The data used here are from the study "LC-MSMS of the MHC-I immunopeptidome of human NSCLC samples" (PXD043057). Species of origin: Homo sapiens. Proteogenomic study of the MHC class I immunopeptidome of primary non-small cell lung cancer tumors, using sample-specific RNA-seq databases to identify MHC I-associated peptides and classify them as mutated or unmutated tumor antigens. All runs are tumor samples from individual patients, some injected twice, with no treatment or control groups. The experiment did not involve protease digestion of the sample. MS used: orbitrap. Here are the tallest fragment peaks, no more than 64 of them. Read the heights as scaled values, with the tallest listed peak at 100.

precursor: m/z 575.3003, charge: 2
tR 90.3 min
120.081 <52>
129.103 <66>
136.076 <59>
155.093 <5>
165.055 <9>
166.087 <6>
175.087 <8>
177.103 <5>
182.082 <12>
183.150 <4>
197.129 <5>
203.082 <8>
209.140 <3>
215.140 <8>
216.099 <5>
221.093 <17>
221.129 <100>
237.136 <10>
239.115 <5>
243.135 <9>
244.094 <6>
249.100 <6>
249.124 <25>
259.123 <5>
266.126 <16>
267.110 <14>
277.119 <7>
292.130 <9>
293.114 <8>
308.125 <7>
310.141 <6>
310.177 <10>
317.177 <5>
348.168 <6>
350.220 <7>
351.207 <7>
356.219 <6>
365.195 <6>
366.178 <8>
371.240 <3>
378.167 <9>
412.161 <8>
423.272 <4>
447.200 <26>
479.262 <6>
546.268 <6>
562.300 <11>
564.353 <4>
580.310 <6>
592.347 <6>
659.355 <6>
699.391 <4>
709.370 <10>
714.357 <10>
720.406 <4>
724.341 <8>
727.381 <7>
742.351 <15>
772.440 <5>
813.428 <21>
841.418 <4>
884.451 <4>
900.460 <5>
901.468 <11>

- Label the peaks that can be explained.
  182.08 (y1) | 310.14 (y2) | 447.20 (y3) | 546.27 (y4) | 659.36 (y5) | 772.44 (y6) | 249.12 (b2) | 378.17 (b3) | 292.13 (y2-18) | 293.11 (y2-17) | 884.45 (y7-17) | 221.13 (a2) | 209.14 (int. VH-28) | 215.14 (int. EI-28) | 237.14 (int. VH) | 243.14 (int. EI) | 266.13 (int. HQ) | 277.12 (int. FE) | 350.22 (int. IVH) | 356.22 (int. EII) | 365.20 (int. VHQ) | 120.08 (imm F) | 136.08 (imm Y)

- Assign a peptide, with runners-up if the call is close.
  TFEIIVHQY, probability 99%
Further peaks fit a co-eluting peptide: HEVLTFIKY/2 at m/z 575.32, with 267.11 (b2) | 310.18 (y2) | 366.18 (b3) | 479.26 (b4) | 580.31 (b5) | 727.38 (b6)